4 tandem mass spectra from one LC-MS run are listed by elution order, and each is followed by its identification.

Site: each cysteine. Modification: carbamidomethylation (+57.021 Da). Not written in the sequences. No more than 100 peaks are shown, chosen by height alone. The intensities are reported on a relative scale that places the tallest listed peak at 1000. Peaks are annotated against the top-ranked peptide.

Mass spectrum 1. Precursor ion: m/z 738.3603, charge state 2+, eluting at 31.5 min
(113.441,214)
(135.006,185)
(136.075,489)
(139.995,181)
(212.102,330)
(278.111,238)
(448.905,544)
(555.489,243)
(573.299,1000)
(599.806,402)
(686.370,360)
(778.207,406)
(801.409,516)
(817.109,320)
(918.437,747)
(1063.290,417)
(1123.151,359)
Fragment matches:
imm(Y): 136.08
internal NP: 212.10
b2: 278.11
y5: 573.30
y11(2+): 599.81
y7: 801.41
Proposed sequence: YNPNSVDLPQNSK
Certainty: 0.90
Bond coverage: 3 of 12
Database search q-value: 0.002
Species: Paramecium tetraurelia
Order taken from the database: Y1-N2, P3-V6, D7-L8, P9-K13

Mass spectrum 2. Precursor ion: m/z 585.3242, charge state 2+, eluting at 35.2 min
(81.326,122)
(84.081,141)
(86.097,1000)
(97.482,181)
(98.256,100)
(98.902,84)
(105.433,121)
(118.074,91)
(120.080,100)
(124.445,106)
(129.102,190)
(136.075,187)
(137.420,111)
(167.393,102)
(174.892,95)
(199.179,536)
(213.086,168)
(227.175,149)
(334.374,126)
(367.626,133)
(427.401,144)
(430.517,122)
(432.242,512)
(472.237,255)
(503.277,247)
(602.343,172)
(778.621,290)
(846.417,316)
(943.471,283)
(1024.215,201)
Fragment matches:
imm(K-17): 84.08
imm(L/I): 86.10
y1-18: 129.10
a2: 199.18
internal PD: 213.09
b2: 227.18
y4: 432.24
y9(2+): 472.24
y5: 503.28
y6: 602.34
y8: 846.42
y9: 943.47
Proposed sequence: ILPDEVAPTSK
Certainty: 0.99
Bond coverage: 5 of 10
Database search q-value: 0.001
Order taken from the database: D4-E5, P8-K11

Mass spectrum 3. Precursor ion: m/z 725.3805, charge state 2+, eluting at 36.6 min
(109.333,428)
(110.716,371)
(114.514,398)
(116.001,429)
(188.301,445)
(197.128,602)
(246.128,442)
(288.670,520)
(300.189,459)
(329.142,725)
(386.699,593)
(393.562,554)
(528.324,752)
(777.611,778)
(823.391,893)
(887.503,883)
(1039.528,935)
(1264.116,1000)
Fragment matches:
b3: 329.14
y5: 528.32
y8: 887.50
Proposed sequence: DVNYALM(ox)VGAKPR
Certainty: 0.90
Bond coverage: 3 of 12
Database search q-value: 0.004
Order taken from the database: D1-N3, Y4-A5, L6-V8, G9-R13

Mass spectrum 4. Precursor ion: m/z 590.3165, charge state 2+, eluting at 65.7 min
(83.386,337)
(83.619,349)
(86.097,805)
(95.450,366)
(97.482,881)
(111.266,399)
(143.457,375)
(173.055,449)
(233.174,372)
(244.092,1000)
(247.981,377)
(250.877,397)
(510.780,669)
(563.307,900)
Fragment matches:
imm(L/I): 86.10
b2: 173.06
b3: 244.09
y5: 563.31
Proposed sequence: DGALFLSSELK
Certainty: 0.90
Bond coverage: 3 of 10
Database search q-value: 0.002
Order taken from the database: D1-G2, L4-L6, S7-K11

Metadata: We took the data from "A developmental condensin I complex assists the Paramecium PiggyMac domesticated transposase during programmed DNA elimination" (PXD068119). Species: Paramecium tetraurelia. Digestion enzyme: trypsin. Note that the instrument was timsTOF Pro 2.